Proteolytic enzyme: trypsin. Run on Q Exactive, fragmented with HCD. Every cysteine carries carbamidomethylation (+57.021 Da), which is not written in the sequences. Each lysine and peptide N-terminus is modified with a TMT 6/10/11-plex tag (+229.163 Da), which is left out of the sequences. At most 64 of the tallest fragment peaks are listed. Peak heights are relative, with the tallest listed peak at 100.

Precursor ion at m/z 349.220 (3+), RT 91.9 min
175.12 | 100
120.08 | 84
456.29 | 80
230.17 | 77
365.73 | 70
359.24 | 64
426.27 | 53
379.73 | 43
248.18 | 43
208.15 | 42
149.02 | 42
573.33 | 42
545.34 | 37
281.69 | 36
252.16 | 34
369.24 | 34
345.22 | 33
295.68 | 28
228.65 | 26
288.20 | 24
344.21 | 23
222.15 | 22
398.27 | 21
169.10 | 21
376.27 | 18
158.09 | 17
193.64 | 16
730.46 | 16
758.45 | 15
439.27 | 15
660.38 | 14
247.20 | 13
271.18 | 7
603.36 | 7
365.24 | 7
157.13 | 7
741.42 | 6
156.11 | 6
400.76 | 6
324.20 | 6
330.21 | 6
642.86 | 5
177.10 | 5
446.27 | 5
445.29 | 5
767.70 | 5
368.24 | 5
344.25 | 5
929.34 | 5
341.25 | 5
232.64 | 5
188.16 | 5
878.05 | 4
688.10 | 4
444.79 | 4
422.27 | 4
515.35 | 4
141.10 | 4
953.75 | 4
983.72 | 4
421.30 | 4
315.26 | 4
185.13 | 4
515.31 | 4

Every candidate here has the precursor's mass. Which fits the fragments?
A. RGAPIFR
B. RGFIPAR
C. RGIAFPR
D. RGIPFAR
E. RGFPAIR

E

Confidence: confident, 99%
Fragment matches: 120.08 is immonium F | 141.10 is internal PA-CO | 157.13 is internal AI-CO | 158.09 is y1-NH3 | 169.10 is internal PA | 175.12 is y1 | 185.13 is internal AI | 193.64 is b1++ | 222.15 is b2++ | 228.65 is y4++ | 230.17 is whole tag | 271.18 is y2-NH3 | 288.20 is y2 | 295.68 is b3++ | 344.21 is b4++ | 359.24 is y3 | 379.73 is b5++ | 426.27 is b2-NH3 | 439.27 is y4-NH3 | 456.29 is y4 | 573.33 is b3-NH3 | 603.36 is y5 | 660.38 is y6 | 730.46 is a5 | 741.42 is b5-NH3 | 758.45 is b5